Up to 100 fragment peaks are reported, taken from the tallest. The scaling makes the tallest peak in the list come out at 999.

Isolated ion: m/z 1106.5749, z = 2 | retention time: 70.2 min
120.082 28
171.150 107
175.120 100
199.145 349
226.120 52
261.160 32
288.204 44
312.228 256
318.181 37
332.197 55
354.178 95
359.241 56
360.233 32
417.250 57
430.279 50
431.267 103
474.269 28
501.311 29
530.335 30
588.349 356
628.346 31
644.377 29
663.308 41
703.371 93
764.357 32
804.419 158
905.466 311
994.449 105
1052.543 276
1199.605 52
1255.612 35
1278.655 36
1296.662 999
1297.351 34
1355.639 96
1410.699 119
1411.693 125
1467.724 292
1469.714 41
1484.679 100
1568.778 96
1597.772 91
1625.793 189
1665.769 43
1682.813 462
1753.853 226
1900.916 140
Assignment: VVIFAGGTGNPFFTTDSAAALR (very strong)
Formula: C101H154N26O30
Calculated monoisotopic mass: 2211.1324 Da
Precursor error: +1.3 ppm
Intensity explained: 85%
Protein match: Uridylate kinase (pyrH, Q57CX9)
Location: 129-150
Stretches of unproven order: none
Ion assignments: y1 175.12, y2 288.20, y3 359.24, y4 430.28, y5 501.31, y6 588.35, y7 703.37, y8 804.42, y9 905.47, y10 1052.54, y11 1199.61, y12 1296.66, y13 1410.70, y14 1467.72, y15 1568.78, y16 1625.79, y17 1682.81, y18 1753.85, y19 1900.92, b2 199.15, b3 312.23, b5 530.34, b7 644.38, y12-H2O 1278.66, a2 171.15, internal-IF 261.16, internal-IFA 332.20, internal-VIFA 431.27, F immonium 120.08, y13+i 1411.69

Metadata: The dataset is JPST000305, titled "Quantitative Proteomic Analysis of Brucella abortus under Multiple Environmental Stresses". Taxonomy: Brucella abortus. The sample: strain: 104-M; material: cells. The sample was digested using trypsin. Which instrument? Q Exactive.